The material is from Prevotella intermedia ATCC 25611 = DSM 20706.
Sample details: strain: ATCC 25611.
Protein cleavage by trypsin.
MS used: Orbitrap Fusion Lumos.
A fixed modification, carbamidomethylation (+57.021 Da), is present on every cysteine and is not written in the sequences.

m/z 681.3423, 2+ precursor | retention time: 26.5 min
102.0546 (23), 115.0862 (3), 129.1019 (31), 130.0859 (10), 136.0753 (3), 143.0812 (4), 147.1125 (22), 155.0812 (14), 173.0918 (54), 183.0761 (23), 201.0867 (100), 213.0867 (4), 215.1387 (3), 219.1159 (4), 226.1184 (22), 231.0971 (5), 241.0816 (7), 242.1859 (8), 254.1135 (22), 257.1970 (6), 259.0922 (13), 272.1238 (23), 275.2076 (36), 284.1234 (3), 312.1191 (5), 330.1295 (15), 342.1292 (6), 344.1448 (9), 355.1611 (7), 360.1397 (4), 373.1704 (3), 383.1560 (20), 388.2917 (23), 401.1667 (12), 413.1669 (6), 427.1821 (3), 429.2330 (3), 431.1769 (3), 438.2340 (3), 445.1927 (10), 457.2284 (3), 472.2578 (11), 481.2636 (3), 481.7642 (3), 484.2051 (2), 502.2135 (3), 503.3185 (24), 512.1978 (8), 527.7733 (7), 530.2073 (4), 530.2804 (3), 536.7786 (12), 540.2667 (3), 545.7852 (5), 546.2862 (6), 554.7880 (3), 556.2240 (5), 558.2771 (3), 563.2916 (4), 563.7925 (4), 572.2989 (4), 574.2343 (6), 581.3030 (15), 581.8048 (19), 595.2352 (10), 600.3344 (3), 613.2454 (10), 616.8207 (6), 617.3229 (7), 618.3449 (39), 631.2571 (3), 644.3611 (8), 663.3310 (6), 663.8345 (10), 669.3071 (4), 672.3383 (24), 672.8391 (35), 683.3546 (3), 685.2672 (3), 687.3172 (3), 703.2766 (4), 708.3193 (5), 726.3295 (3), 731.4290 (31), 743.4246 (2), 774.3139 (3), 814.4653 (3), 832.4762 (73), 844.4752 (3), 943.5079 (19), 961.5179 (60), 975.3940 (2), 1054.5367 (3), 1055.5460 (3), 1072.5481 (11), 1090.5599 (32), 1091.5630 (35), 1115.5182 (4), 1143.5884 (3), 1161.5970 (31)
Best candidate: EAAEETIDDIKK (99%)
PTMs: none; Formula: C57H96N14O24; Precursor error: -1.6 ppm; Share of listed intensity explained: 85%; Cleavages seen: 11 of 11; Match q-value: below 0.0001
What each peak is: 102.0546 = a1, 115.0862 = AA-28 internal, 129.1019 = y1-18, 130.0859 = y1-17, 143.0812 = AA internal, 147.1125 = y1, 173.0918 = a2, 183.0761 = b2-18, 201.0867 = b2, 213.0867 = ET-18 internal, 215.1387 = TI internal, 231.0971 = ET internal, 241.0816 = EE-18 internal, 242.1859 = IK internal, 254.1135 = b3-18, 257.1970 = y2-18, 259.0922 = EE internal, 272.1238 = b3, 275.2076 = y2, 312.1191 = AEE-18 internal, 330.1295 = AEE internal, 342.1292 = EET-18 internal, 344.1448 = IDD internal, 360.1397 = EET internal, 373.1704 = a4, 383.1560 = b4-18, 388.2917 = y3, 401.1667 = b4, 431.1769 = AEET internal, 445.1927 = TIDD internal, 457.2284 = IDDI internal, 472.2578 = y8-18^2, 481.2636 = y8^2, 502.2135 = a5, 503.3185 = y4, 512.1978 = b5-18, 530.2073 = b5, 536.7786 = y9-18^2, 545.7852 = y9^2, 546.2862 = y9^2 isotope, 572.2989 = y10-18^2, 581.3030 = y10^2, 581.8048 = y10^2 isotope, 600.3344 = y5-18, 613.2454 = b6-18, 616.8207 = y11^2, 617.3229 = y11^2 isotope, 618.3449 = y5, 631.2571 = b6, 672.3383 = prec-18^2, 672.8391 = prec-18^2 isotope, 726.3295 = b7-18, 731.4290 = y6, 814.4653 = y7-18, 832.4762 = y7, 943.5079 = y8-18, 961.5179 = y8, 1072.5481 = y9-18, 1090.5599 = y9, 1091.5630 = y9 isotope, 1143.5884 = y10-18, 1161.5970 = y10